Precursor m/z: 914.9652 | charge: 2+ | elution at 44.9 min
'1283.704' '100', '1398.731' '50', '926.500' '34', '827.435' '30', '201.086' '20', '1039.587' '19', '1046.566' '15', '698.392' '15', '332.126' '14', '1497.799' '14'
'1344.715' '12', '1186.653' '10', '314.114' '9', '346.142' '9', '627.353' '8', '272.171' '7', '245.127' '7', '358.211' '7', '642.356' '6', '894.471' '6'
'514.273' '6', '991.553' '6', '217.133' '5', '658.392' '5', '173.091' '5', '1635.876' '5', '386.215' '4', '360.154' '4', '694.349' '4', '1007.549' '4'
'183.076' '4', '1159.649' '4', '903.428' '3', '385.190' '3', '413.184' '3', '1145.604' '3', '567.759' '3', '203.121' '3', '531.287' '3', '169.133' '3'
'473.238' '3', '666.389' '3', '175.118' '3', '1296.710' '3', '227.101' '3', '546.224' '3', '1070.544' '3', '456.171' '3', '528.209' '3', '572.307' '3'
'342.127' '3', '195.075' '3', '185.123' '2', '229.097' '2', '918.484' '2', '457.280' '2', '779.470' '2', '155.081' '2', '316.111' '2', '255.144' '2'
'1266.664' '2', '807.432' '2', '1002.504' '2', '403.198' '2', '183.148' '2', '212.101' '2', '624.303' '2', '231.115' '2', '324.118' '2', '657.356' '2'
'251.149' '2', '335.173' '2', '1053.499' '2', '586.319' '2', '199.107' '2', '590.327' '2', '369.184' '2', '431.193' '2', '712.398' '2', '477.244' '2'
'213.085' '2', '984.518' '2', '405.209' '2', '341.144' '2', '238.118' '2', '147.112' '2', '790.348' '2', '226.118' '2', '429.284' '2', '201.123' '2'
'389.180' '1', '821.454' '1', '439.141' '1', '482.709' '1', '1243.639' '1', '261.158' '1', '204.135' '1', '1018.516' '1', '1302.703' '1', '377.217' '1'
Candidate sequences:
  EAMVDPFLVEALQNPR - secure
Mods: none
Molecular formula: C81H129N21O25S
Monoisotopic mass: 1827.9189 Da
Explained intensity: 73%
Cleavages seen: 14 of 15
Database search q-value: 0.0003
Precursor neutral mass: 1827.916 Da
Order not shown by the fragments: E1-A2
Peak identities:
y11	1283.704
y12	1398.731
y8	926.500
y7	827.435
b2	201.086
y9	1039.587
y6	698.392
b3	332.126
y13	1497.799
y10	1186.653
b3-H2O	314.114
int(MVD)	346.142
y5	627.353
y2	272.171
int(PF)	245.127
int(PFL)	358.211
y11^2	642.356
y4	514.273
int(PF-CO)	217.133
a2	173.091
y3	386.215
int(DPF)	360.154
b2-H2O	183.076
b8	903.428
b4-H2O	413.184
int(MV-CO)	203.121
int(DPFL)	473.238
y1	175.118
b5	546.224
b5-H2O	528.209
int(PFLV)	457.280
y2-NH3	255.144
y11-NH3	1266.664
b9	1002.504
a4	403.198
int(NP)	212.101
int(MV)	231.115
int(PFLVEA)	657.356
int(PFLVE)	586.319
y3-NH3	369.184
b4	431.193
int(DP)	213.085
b7	790.348
int(FL)	261.158

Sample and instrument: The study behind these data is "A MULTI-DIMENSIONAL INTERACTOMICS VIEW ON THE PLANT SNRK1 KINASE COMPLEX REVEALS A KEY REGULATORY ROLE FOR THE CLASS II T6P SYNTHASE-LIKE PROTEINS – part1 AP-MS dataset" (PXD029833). Species: Arabidopsis thaliana. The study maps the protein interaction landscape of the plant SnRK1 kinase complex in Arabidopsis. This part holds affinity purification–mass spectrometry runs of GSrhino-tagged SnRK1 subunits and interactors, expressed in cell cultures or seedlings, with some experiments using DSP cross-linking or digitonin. Digestion was done with trypsin.